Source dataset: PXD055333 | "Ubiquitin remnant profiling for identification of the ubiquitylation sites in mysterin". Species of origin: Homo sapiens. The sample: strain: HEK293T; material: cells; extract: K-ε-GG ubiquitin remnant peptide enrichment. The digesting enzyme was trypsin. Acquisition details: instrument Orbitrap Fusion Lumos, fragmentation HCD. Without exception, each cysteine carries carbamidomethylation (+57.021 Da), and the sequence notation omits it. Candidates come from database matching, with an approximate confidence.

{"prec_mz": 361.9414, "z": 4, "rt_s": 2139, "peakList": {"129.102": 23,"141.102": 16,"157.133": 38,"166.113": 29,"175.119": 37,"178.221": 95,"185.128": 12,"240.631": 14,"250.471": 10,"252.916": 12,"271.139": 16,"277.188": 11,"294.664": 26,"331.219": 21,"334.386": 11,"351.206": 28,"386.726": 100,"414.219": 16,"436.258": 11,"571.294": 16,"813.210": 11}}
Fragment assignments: {"internal AI-CO": 157.13, "y2^2": 166.11, "y1": 175.12, "internal AI": 185.13, "y5^2": 294.66, "y2": 331.22, "y6^2": 351.21, "y7^2": 386.73, "y8^2": 436.26, "y5-NH3": 571.29}
Assignment: GK(+114.04)NCVAIAADRR - almost certain, 99%
PTMs: a diglycine remnant of ubiquitin on K2 | Formula: C57H101N23O19S | Mass error: +0.0 ppm | Matched intensity: 57% | Bonds covered: 6 of 11 | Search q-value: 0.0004 | Source protein: Proteasome subunit beta type-3 (PSMB3, P49720) | Species: Homo sapiens | Order taken from the database: G1-C4, A8-D10